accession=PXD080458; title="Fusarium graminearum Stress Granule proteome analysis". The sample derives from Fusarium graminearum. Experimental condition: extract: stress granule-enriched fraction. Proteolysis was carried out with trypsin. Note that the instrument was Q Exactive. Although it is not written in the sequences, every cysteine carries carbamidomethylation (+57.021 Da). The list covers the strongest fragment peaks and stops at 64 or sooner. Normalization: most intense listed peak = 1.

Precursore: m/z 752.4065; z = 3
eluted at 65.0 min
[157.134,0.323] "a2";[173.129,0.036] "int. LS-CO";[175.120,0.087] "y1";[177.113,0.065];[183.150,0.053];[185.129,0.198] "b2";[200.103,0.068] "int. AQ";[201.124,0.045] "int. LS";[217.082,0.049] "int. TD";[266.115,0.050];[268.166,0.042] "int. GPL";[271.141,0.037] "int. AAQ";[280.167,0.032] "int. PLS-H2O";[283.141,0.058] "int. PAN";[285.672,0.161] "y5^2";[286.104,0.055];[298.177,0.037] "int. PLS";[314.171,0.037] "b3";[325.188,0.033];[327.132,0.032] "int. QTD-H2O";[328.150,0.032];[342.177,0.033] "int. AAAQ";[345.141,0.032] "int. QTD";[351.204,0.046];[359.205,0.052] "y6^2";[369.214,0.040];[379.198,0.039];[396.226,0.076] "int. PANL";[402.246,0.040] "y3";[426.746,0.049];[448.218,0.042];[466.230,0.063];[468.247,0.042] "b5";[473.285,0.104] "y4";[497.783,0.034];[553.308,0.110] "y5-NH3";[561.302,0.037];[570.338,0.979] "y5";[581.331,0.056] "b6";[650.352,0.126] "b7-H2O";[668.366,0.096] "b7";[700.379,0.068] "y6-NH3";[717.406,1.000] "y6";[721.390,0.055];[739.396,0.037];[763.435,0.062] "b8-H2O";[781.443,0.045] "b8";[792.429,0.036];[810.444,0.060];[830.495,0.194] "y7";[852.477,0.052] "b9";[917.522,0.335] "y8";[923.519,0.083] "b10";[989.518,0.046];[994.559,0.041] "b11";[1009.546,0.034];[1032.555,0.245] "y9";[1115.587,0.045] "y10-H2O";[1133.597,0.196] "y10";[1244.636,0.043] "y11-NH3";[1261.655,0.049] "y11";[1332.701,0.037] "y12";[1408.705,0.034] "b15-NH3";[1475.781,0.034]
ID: AIEGPLSIAAAQTDSIFPANLR
Confidence in the match: 0.99
Theoretical neutral mass: 2254.1957 Da; Protein match: Dienelactone hydrolase domain-containing protein (FUG_LOCUS511628, A0A2H3HBX6); Position in protein: 172-193; Organism: Gibberella zeae; Observed mass: 2254.198 Da